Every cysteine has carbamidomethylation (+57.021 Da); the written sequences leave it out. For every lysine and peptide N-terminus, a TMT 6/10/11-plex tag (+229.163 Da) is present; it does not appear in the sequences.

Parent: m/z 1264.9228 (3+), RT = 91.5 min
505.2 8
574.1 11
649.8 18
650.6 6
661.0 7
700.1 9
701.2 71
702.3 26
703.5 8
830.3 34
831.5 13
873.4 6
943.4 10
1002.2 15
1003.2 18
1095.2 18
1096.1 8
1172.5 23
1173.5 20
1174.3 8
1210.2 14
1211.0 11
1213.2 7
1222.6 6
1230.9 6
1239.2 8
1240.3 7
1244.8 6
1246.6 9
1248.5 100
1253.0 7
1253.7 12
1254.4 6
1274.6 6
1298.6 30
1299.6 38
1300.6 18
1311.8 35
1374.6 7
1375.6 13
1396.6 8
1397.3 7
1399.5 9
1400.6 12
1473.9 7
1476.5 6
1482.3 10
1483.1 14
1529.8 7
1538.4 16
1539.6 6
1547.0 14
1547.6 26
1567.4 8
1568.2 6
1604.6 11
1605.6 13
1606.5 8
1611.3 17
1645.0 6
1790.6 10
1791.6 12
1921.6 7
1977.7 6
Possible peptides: {"GSAESPDEGITTTEGEGECEQTPEELEPVEK": 0.90}
Mods: only the fixed ones
Calculated monoisotopic mass: 3791.7461 Da
Explained intensity: 52%
Backbone bonds with an ion: 13 of 30
Protein: Microtubule-associated protein 1B (Map1b, P14873)
Position in protein: 884-914
Residues whose order the peaks leave open: G1-E4, S5-D7, G9-I10, T13-E14, G15-E16, G17-Q21, P23-E25, P28-V29, E30-K31
Peak identities:
1248.5 → b22^2+
701.2 → y4
830.3 → y5
1298.6 → y9
702.3 → y4 isotope
1172.5 → b10
1173.5 → b10 isotope
1095.2 → y17^2+
649.8 → y9^2+
1210.2 → y19^2+
1547.0 → b27^2+
1605.6 → b14 isotope
1791.6 → b16 isotope
574.1 → b4
1604.6 → b14
943.4 → y6
1790.6 → b16
1482.3 → b26^2+
1399.5 → y10
1396.6 → y23^2+
505.2 → y2
1374.6 → b12
873.4 → b7

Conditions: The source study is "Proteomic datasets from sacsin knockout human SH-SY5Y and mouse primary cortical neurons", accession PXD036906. Sample species: Mus musculus. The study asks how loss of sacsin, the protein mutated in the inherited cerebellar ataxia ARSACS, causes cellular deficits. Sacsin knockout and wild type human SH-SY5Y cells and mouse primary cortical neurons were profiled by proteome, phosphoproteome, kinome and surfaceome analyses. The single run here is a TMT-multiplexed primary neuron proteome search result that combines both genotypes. For digestion, trypsin was used. Fragmentation was carried out by CID. Fragment tolerance: 0.5 m/z.